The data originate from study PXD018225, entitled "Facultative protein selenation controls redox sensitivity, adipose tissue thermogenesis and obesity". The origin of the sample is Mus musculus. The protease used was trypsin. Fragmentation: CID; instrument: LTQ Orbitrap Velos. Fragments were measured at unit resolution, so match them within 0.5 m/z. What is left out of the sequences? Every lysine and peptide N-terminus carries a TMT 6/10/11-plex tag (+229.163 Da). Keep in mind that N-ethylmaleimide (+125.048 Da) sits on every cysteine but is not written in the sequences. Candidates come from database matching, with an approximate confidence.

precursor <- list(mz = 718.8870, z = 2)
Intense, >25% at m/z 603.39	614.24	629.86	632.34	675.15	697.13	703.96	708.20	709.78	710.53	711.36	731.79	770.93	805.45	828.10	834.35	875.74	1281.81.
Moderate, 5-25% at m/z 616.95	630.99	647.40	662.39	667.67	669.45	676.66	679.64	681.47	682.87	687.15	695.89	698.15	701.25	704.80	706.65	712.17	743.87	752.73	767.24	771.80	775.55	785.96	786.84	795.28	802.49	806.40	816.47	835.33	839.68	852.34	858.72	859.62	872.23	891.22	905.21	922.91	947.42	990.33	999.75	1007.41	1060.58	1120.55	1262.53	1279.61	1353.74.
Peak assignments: 603.39: y5, 805.45: y7, 1007.41: y9, 1120.55: y10, 632.34: b4, 834.35: b6, 947.42: b7, 1060.58: b8, 1262.53: b10, 614.24: b4-H2O, 816.47: b6-H2O, 709.78: precursor-H2O++, 806.40: y7 isotope, 835.33: b6 isotope
Candidate sequences:
  SLSDSDLLAMR (0.99)
PTMs: only the fixed ones
Bonds covered: 7 of 10
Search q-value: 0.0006
Protein: Exostosin-like 3 (Extl3, Q9WVL6)
Residues: 498-508
Protein's organism: Mus musculus
Measured neutral mass: 1435.759 Da
Order not fixed by the main ion series: S3-D4, S5-D6, A9-M10